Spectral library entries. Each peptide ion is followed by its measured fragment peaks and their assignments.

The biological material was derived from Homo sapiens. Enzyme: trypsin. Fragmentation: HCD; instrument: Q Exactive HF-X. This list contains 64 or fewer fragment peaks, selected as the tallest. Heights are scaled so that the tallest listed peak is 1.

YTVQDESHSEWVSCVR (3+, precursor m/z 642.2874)
1814.266 | 0.054
1434.584 | 0.052
1433.586 | 0.048
1189.537 | 0.079 "y10"
1102.508 | 0.097 "y9"
965.450 | 0.307 "y8"
911.532 | 0.094
882.387 | 0.044
881.397 | 0.142 "y15(2+)"
878.411 | 0.131 "y7"
872.882 | 0.054 "y15-NH3(2+)"
872.380 | 0.038 "y15-H2O(2+)"
863.436 | 0.097
830.871 | 0.425 "y14(2+)"
821.863 | 0.037 "y14-H2O(2+)"
813.343 | 0.048
792.391 | 0.117
781.334 | 0.212 "y13(2+)"
776.396 | 0.039
772.825 | 0.426 "y13-NH3(2+)"
772.331 | 0.235 "y13-H2O(2+)"
763.814 | 0.081
749.375 | 0.174 "y6"
719.364 | 0.048
717.308 | 0.197 "y12(2+)"
708.796 | 0.037 "y12-NH3(2+)"
705.368 | 0.078
660.286 | 0.035
659.796 | 0.084 "y11(2+)"
650.781 | 0.039 "y11-H2O(2+)"
604.338 | 0.046
595.271 | 0.055 "y10(2+)"
563.299 | 0.156 "y5"
551.759 | 0.091 "y9(2+)"
503.292 | 0.054
485.284 | 0.219
464.228 | 0.257 "y4"
459.264 | 0.034
423.155 | 0.065
402.247 | 0.068
400.265 | 0.036
377.194 | 0.041 "y3"
352.115 | 0.038
346.177 | 0.110 "b3-H2O"
343.161 | 0.040 "internal VQD"
341.179 | 0.044
289.160 | 0.056
265.118 | 0.290 "b2"
247.107 | 0.320 "b2-H2O"
244.092 | 0.042 "internal QD"
237.123 | 0.544 "a2"
230.080 | 0.059
229.116 | 0.093
228.134 | 0.087 "internal VQ"
225.097 | 0.061 "internal SH"
211.107 | 0.043
202.085 | 0.059
201.123 | 0.481 "internal TV"
192.102 | 0.470
183.112 | 0.057 "internal TV-H2O"
175.119 | 0.177 "y1"
173.129 | 0.197 "internal TV-CO"
159.091 | 0.059 "immonium W"
136.076 | 1.000 "immonium Y"
Confidence: confident, 99%

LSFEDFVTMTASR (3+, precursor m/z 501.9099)
1412.543 | 0.070
1411.005 | 0.065
1408.122 | 0.073
1035.605 | 0.063
1035.225 | 0.064
794.199 | 0.063
793.572 | 0.063
792.350 | 0.083
765.395 | 0.083 "y7"
739.325 | 0.084 "b6"
666.323 | 0.991 "y6"
648.311 | 0.190 "y6-H2O"
627.839 | 0.073
627.378 | 0.066
626.081 | 0.078
625.478 | 0.066
608.237 | 0.081
592.263 | 0.111 "b5"
565.276 | 0.506 "y5"
547.259 | 0.076
508.160 | 0.072
507.215 | 0.090
479.176 | 0.132 "internal SFED"
477.237 | 0.073 "b4"
461.167 | 0.114
434.235 | 0.973 "y4"
420.153 | 0.073
419.003 | 0.080
392.144 | 0.245 "internal FED"
352.834 | 0.083
352.281 | 0.075
352.094 | 0.074
333.189 | 0.247 "y3"
324.658 | 0.069 "y6-H2O(2+)"
277.118 | 0.124 "internal FE"
263.102 | 0.067 "internal DF"
262.152 | 0.109 "y2"
258.680 | 0.063
249.122 | 0.109 "internal FE-CO"
245.124 | 0.083 "y2-NH3"
245.076 | 0.074 "internal ED"
235.107 | 0.212 "internal SF"
233.096 | 0.097 "internal TM"
207.113 | 0.190 "internal SF-CO"
205.101 | 0.234 "internal TM-CO"
201.123 | 0.231 "b2"
198.232 | 0.065
183.114 | 0.078 "b2-H2O"
177.113 | 0.063
175.119 | 0.270 "y1"
173.129 | 0.228 "a2"
158.092 | 0.093 "y1-NH3"
157.097 | 0.158
156.798 | 0.071
147.113 | 0.094
136.075 | 0.087
133.086 | 0.235
129.101 | 0.104
127.059 | 0.065
126.785 | 0.071
120.081 | 1.000 "immonium F"
120.072 | 0.070
110.072 | 0.099
104.053 | 0.221 "immonium M"
Confidence: confident, 99%